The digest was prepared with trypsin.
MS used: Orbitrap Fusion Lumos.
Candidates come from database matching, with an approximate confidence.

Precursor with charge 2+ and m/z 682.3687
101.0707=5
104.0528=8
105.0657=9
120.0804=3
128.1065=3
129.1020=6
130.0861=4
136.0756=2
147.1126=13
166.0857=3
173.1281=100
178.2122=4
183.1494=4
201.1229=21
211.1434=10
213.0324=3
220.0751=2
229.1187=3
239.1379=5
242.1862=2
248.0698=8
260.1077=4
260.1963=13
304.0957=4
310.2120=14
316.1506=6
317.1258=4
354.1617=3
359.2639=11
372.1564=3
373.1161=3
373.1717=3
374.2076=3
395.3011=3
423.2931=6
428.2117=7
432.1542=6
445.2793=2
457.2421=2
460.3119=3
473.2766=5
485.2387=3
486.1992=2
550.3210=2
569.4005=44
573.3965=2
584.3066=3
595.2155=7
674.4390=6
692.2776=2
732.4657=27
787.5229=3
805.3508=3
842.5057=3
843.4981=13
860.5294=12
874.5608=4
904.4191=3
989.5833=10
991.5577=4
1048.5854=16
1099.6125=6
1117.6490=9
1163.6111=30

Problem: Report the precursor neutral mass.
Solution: 1362.723 Da. Working: subtract the proton mass 1.00728 from the m/z, then multiply by 2.

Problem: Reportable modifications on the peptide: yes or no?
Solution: No, nothing to report.

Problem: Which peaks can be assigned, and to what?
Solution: {"y1": 147.11, "y2": 260.20, "y3": 359.26, "y5": 569.40, "y6": 732.47, "y7": 860.53, "y8": 991.56, "y9": 1048.59, "y10": 1163.61, "b2": 201.12, "b3": 316.15, "b4": 373.17, "y1-H2O": 129.10, "y1-NH3": 130.09, "y2-H2O": 242.19, "y7-NH3": 843.50, "b5-H2O": 486.20, "a2": 173.13, "int. PI-CO": 183.15, "int. PI": 211.14, "int. ID": 229.12, "int. MQ": 260.11, "int. DGM": 304.10, "int. PIV": 310.21, "int. GMQ": 317.13, "int. YPI": 374.21, "int. PIVI": 423.29, "int. DGMQ": 432.15, "int. YPIV": 473.28, "imm Q": 101.07, "imm M": 104.05, "imm Y": 136.08}

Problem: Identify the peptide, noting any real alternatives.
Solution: SIDGMQYPIVIK
P(correct): 99%
Also possible: n/a